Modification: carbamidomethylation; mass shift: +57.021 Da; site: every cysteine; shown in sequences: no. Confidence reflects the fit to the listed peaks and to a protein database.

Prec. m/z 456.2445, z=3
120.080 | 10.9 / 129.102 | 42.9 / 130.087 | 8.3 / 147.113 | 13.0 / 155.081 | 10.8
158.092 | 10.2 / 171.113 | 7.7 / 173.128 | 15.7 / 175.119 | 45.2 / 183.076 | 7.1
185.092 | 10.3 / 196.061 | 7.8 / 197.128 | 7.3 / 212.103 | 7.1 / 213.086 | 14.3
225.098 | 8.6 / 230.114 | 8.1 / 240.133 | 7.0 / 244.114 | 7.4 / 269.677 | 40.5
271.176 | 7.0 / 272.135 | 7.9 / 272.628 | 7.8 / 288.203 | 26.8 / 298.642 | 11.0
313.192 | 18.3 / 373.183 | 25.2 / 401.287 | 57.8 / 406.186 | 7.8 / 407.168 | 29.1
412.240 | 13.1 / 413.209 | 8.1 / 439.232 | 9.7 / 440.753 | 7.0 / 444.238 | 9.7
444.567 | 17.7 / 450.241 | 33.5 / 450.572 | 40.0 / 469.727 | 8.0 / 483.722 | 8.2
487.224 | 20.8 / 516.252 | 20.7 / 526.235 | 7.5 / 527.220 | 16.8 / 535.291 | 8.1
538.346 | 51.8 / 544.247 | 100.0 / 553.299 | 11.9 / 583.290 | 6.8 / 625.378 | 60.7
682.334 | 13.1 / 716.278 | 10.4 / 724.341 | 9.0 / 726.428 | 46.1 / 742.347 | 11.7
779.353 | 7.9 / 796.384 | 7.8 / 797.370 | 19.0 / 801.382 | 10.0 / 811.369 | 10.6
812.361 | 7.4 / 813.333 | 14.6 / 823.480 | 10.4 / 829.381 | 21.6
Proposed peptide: RSENGPTSHLLR 0.99
Elemental formula: C56H95N21O19 | Mass error: +0.3 ppm | Share of listed intensity explained: 68% | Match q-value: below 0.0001 | Protein's organism: Dicentrarchus labrax
Annotated peaks: int. GP (155.081); y1-NH3 (158.092); y1 (175.119); int. SH (225.098); b4^2+ (244.114); y4^2+ (269.677); y2-NH3 (271.176); b5^2+ (272.628); y2 (288.203); y5^2+ (313.192); b3 (373.183); y3 (401.287); b8-H2O^2+ (406.186); y7^2+ (412.240); int. TSHL (439.232); y8^2+ (440.753); precursor-H2O^3+ (450.241); precursor-NH3^3+ (450.572); b9^2+ (483.722); b4 (487.224); a5 (516.252); b5-H2O (526.235); b5-NH3 (527.220); y4 (538.346); b5 (544.247); y5 (625.378); b7-H2O (724.341); y6 (726.428); b7 (742.347); a8 (801.382); b8-H2O (811.369); y7 (823.480); b8 (829.381)

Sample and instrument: Source organism: Dicentrarchus labrax. Conditions of this sample: material: blood serum. Protein cleavage by trypsin. Instrument of acquisition: Orbitrap Exploris 480.